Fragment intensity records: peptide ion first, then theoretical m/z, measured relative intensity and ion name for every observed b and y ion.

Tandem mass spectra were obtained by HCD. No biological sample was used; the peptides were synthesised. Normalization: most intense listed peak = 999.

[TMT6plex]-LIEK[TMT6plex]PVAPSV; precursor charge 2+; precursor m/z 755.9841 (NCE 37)
205.118 120 y(2)
302.171 480 y(3)
343.254 490 b(1)
373.208 110 y(4)
456.338 210 b(2)
520.349 160 b(5)²⁺
569.884 999 b(6)²⁺
585.381 270 b(3)
605.402 989 b(7)²⁺
653.929 30 b(8)²⁺
697.445 90 b(9)²⁺
926.587 50 y(7)
942.639 100 b(4)
1039.692 20 b(5)
1138.760 60 b(6)
1168.714 50 y(9)
1209.797 60 b(7)

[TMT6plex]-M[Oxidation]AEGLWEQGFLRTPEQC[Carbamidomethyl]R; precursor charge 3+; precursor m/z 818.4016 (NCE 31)
175.119 440 y(1)
335.150 50 y(2)
377.206 160 b(1)
448.243 70 b(2)
463.208 390 y(3)
473.730 30 y(7)²⁺
530.272 30 y(8)²⁺
577.285 110 b(3)
632.317 90 y(10)²⁺
634.307 100 b(4)
689.304 390 y(5)
696.346 999 y(11)²⁺
747.391 440 b(5)
790.351 340 y(6)
832.427 160 b(12)²⁺
853.907 90 y(13)²⁺
882.951 170 b(13)²⁺
910.449 70 y(14)²⁺
933.470 190 b(6)
938.960 430 y(15)²⁺
995.998 270 b(15)²⁺
1003.481 240 y(16)²⁺
1039.000 749 y(17)²⁺
1060.028 110 b(16)²⁺
1062.513 290 b(7)
1190.571 60 b(8)
1247.593 180 b(9)

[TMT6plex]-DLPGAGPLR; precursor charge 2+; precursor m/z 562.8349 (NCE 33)
175.119 629 y(1)
334.198 20 y(7)²⁺
345.197 999 b(1)
385.256 40 y(3)
442.277 60 y(4)
458.281 649 b(2)
513.314 30 y(5)
555.334 50 b(3)
570.336 70 y(6)
612.355 150 b(4)
667.389 679 y(7)
683.393 230 b(5)
740.414 529 b(6)
780.473 549 y(8)
837.467 20 b(7)
950.551 130 b(8)

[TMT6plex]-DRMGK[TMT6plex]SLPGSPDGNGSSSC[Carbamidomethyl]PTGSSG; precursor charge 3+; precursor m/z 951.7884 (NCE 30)
163.071 115 y(2)
250.103 38 y(3)
307.125 13 y(4)
345.197 90 b(1)
408.173 38 y(5)
501.298 13 b(2)
505.225 628 y(6)
523.813 26 b(5)²⁺
623.871 205 b(7)²⁺
665.256 90 y(7)
689.360 13 b(4)
700.908 77 b(9)²⁺
744.424 218 b(10)²⁺
792.950 13 b(11)²⁺
850.464 999 b(12)²⁺
878.974 38 b(13)²⁺
935.996 154 b(14)²⁺
964.507 77 b(15)²⁺
1008.023 90 b(16)²⁺
1051.539 102 b(17)²⁺
1095.055 154 b(18)²⁺
1154.438 51 y(13)
1175.070 154 b(19)²⁺
1246.734 64 b(7)
1255.084 26 y(24)²⁺
1274.120 26 b(21)²⁺
1302.631 51 b(22)²⁺

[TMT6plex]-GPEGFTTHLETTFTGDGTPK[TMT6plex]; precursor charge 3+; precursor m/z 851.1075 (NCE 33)
287.192 50 b(1)
316.202 20 y(4)²⁺
376.276 90 y(1)
473.328 999 y(2)
513.287 80 b(3)
528.769 649 b(8)²⁺
570.308 50 b(4)
574.376 70 y(3)
576.809 10 y(9)²⁺
585.311 380 b(9)²⁺
631.398 420 y(4)
649.833 629 b(10)²⁺
691.854 170 y(11)²⁺
700.356 160 b(11)²⁺
717.377 90 b(5)
746.425 90 y(5)
750.880 70 b(12)²⁺
803.446 310 y(6)
816.925 20 y(13)²⁺
818.425 140 b(6)
824.414 30 b(13)²⁺
874.938 20 b(14)²⁺
904.494 280 y(7)
919.472 370 b(7)
960.962 40 b(16)²⁺
1039.997 10 b(18)²⁺
1051.562 130 y(8)
1056.531 90 b(8)
1152.610 80 y(9)
1169.615 30 b(9)
1253.657 80 y(10)
1298.658 20 b(10)
1382.700 60 y(11)
1495.784 20 y(12)

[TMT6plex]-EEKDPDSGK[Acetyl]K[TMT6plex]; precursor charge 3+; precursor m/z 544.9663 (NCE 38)
273.694 150 y(2)²⁺
302.205 70 y(3)²⁺
345.721 60 y(4)²⁺
366.192 20 b(4)²⁺
376.276 999 y(1)
403.234 20 y(5)²⁺
414.719 30 b(5)²⁺
451.761 210 y(6)²⁺
472.232 10 b(6)²⁺
515.748 30 b(7)²⁺
546.381 280 y(2)
603.403 470 y(3)
616.350 70 b(3)
690.435 450 y(4)
731.377 509 b(4)
805.462 160 y(5)
902.514 90 y(6)
943.457 70 b(6)
1087.510 20 b(8)